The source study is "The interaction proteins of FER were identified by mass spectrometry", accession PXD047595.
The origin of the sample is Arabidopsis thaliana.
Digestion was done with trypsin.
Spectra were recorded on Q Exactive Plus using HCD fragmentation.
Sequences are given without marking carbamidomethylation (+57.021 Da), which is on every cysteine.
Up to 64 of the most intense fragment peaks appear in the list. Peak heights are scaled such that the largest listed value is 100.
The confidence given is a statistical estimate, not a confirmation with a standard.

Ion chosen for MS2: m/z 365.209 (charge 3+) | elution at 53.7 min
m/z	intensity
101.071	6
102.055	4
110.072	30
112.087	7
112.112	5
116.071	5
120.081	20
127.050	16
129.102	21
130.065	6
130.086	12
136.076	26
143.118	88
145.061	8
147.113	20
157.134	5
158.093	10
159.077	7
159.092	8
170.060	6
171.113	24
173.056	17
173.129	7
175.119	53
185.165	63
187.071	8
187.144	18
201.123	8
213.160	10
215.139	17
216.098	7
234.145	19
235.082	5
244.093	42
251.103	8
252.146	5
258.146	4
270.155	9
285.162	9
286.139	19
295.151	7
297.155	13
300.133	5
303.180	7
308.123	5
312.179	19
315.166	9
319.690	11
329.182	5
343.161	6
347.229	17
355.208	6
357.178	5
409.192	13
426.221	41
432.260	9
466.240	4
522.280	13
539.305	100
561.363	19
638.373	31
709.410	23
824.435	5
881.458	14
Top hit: VLGDAVLNHR (near certain, 99%)
Molecular formula: C47H80N16O14; Calculated monoisotopic mass: 1092.6040 Da; Intensity explained: 66%; Cleavages seen: 8 of 9; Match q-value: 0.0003
Ions assigned: 539.305: y4, 143.118: int LG-28, 185.165: a2, 175.119: y1, 244.093: int GDA, 426.221: y3, 638.373: y5, 110.072: immonium H, 171.113: int LG, 709.410: y6, 286.139: int LGD, 312.179: y2, 173.056: int GD, 881.458: y8, 409.192: y3-17, 522.280: y4-17, 319.690: y5^2, 158.093: y1-17, 213.160: b2, 270.155: y4^2, 187.071: int DA, 145.061: int GD-28, 159.077: int DA-28, 295.151: y2-17, 112.087: immonium R-17, 343.161: int GDAV, 355.208: y6^2, 357.178: int LGDA, 824.435: y7